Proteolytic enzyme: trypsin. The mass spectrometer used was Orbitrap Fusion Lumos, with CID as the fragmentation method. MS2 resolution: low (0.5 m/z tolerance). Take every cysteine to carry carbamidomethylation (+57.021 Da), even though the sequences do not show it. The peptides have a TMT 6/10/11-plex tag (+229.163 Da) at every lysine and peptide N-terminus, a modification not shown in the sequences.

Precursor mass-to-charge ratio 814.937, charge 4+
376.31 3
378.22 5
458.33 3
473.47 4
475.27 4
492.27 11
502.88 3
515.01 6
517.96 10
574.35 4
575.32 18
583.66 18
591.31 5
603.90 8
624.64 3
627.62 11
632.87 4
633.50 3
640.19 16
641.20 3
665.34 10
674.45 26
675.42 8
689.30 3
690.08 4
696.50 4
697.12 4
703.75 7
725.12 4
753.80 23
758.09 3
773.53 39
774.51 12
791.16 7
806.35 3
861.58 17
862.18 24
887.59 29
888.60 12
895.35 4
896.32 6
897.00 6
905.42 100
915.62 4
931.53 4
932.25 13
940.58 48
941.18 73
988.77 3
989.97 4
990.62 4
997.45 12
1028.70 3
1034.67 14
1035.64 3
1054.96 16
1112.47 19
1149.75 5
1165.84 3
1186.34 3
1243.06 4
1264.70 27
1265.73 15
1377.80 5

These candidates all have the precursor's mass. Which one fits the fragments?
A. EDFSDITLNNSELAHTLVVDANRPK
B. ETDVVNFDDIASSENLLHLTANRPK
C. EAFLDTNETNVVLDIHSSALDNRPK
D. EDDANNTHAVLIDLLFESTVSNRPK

Result: B, ETDVVNFDDIASSENLLHLTANRPK.

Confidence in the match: 0.99
Annotation:
y1 376.31
y2 473.47
y6 915.62
y6^2 458.33
y7 1028.70
y7^2 515.01
y8 1165.84
y8^2 583.66
y9^2 640.19
y10^2 696.50
y11^2 753.80
y13^2 861.58
y14^2 905.42
y14^3 603.90
y15^2 940.58
y15^3 627.62
y16^2 997.45
y16^3 665.34
y17^2 1054.96
y18^2 1112.47
b3 575.32
b4 674.45
b5 773.53
b6 887.59
b7 1034.67
b7^2 517.96
b8 1149.75
b9 1264.70
b10 1377.80
b4 iso1 675.42
b5 iso1 774.51
b6 iso1 888.60
b7 iso1 1035.64
b9 iso1 1265.73